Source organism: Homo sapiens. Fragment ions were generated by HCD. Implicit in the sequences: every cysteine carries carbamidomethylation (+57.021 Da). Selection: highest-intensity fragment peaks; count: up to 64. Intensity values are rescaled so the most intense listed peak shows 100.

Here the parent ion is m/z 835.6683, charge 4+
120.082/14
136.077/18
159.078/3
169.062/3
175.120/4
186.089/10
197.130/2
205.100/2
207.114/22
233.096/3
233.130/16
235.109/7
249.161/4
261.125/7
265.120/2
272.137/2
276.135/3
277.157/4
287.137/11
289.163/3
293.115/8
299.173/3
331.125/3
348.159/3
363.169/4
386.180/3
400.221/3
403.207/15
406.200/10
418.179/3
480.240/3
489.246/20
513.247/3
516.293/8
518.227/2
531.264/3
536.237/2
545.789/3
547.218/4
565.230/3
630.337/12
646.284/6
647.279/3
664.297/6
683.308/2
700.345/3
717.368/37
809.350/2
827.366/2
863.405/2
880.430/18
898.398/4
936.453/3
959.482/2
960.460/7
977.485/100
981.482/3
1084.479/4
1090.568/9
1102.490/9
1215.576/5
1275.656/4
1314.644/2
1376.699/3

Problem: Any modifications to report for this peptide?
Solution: No reportable modification.

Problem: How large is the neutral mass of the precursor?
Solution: Result 3338.644 Da; calc: (m/z − 1.00728) × 4.

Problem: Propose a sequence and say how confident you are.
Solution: SFQSDVYAFGIVLYELMTGQLPYSNINNR 99%

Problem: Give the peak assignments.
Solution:
m/z 120.082: imm F
m/z 136.077: imm Y
m/z 159.078: TG internal
m/z 175.120: y1
m/z 186.089: GQ internal
m/z 205.100: FG internal
m/z 207.114: a2
m/z 233.096: MT internal
m/z 233.130: PY-CO internal
m/z 235.109: b2
m/z 249.161: LY-CO internal
m/z 261.125: PY internal
m/z 265.120: YE-CO internal
m/z 272.137: y2-NH3
m/z 276.135: FQ internal
m/z 277.157: LY internal
m/z 287.137: TGQ internal
m/z 289.163: y2
m/z 293.115: YE internal
m/z 299.173: GQL internal
m/z 331.125: QSD internal
m/z 348.159: PYS internal
m/z 363.169: b3
m/z 386.180: y3-NH3
m/z 400.221: TGQL internal
m/z 403.207: y3
m/z 406.200: LYE internal
m/z 418.179: MTGQ internal
m/z 480.240: y8-H2O²⁺
m/z 489.246: y8²⁺
m/z 516.293: y4
m/z 545.789: y9²⁺
m/z 547.218: b5-H2O
m/z 565.230: b5
m/z 630.337: y5
m/z 646.284: b6-H2O
m/z 664.297: b6
m/z 700.345: y6-NH3
m/z 717.368: y6
m/z 809.350: b7-H2O
m/z 827.366: b7
m/z 863.405: y7-NH3
m/z 880.430: y7
m/z 898.398: b8
m/z 959.482: y8-H2O
m/z 960.460: y8-NH3
m/z 977.485: y8
m/z 1084.479: b10-H2O
m/z 1090.568: y9
m/z 1102.490: b10
m/z 1215.576: b11
m/z 1275.656: y11
m/z 1314.644: b12
m/z 1376.699: y12

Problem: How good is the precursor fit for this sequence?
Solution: Calculated m/z: 835.6643; error: +4.8 ppm.

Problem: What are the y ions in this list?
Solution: y1, y2, y3, y4, y5, y6, y7, y8, y9, y11 and y12.

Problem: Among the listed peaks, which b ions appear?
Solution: b2, b3, b5, b6, b7, b8, b10, b11 and b12.

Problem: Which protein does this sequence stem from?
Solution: Serine/threonine-protein kinase B-raf (BRAF, P15056), residues 634 to 662.